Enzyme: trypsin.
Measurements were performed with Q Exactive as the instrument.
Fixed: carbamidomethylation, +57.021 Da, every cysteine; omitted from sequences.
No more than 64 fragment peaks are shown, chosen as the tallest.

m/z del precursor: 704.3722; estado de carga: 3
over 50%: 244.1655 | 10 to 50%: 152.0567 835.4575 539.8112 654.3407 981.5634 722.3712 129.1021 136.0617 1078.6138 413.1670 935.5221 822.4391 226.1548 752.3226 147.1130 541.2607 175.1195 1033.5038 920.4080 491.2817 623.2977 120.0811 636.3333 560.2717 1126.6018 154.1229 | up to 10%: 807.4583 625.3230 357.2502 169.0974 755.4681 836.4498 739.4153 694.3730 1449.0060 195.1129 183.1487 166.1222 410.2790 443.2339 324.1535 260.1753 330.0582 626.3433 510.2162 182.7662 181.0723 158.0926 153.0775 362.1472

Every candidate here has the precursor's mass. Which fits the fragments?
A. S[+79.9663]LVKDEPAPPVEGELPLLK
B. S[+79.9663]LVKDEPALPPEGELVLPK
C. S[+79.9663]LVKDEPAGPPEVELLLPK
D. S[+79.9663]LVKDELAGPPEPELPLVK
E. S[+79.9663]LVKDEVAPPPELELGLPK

The answer is B.

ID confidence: secure
Peak identities:
y2 244.1655
y10^2 539.8112
b6-H3PO4 654.3407
y9 981.5634
y1-H2O 129.1021
y10 1078.6138
internal DEPA 413.1670
b9-H3PO4 935.5221
b8-H3PO4 822.4391
y2-H2O 226.1548
b6 752.3226
y1 147.1130
b9 1033.5038
b8 920.4080
y9^2 491.2817
internal PEGELV 625.3230
y3 357.2502
internal PA 169.0974
y7 755.4681
internal PP 195.1129
b4-H3PO4 410.2790
internal PPE 324.1535
internal PPEGE 510.2162
b3-H2O 362.1472